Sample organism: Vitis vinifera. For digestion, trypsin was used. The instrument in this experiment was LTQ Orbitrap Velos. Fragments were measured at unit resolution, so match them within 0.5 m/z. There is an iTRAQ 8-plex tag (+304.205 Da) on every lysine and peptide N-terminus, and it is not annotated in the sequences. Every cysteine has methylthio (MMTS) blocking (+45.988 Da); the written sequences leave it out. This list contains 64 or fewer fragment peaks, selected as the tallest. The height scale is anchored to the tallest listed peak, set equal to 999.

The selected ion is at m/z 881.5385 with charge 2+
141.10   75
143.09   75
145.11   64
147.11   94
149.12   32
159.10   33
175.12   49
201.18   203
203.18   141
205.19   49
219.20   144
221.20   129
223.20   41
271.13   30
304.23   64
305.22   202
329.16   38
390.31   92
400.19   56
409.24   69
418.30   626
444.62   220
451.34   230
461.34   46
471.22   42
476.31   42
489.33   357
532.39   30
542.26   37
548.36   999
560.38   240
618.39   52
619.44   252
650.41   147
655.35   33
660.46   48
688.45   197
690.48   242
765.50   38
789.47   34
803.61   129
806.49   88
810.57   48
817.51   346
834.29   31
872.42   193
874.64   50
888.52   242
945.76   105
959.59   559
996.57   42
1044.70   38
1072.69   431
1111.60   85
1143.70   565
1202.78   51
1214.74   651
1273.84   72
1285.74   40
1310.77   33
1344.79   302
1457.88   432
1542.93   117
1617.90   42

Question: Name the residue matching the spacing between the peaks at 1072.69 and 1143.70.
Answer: The step is 71.01; alanine (A) has residue mass 71.04 and matches it.

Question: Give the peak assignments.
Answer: y1 +K (451.34), y2 +P (548.36), y3 +A (619.44), y4 +A (690.48), y5 +L (803.61), y6 +A (874.64), y7 +A (945.76), y9 +QE (1202.78), y10 +A (1273.84), y11 +A (1344.79), b1 +L (418.30), b2 +A (489.33), b3 +A (560.38), b4 +Q (688.45), b5 +E (817.51), b6 +A (888.52), b7 +A (959.59), b8 +L (1072.69), b9 +A (1143.70), b10 +A (1214.74), b2-H2O (471.22), b3-H2O (542.26), a1 (390.31), a2 (461.34), a3 (532.39), a4 (660.46), a5 (789.47), a8 (1044.70), prec-H2O²⁺ (872.42)

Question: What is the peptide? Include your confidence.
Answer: LAAQEAALAAPK
Match confidence: high, 99%

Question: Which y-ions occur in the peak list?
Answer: y1, y2, y3, y4, y5, y6, y7, y9, y10 and y11.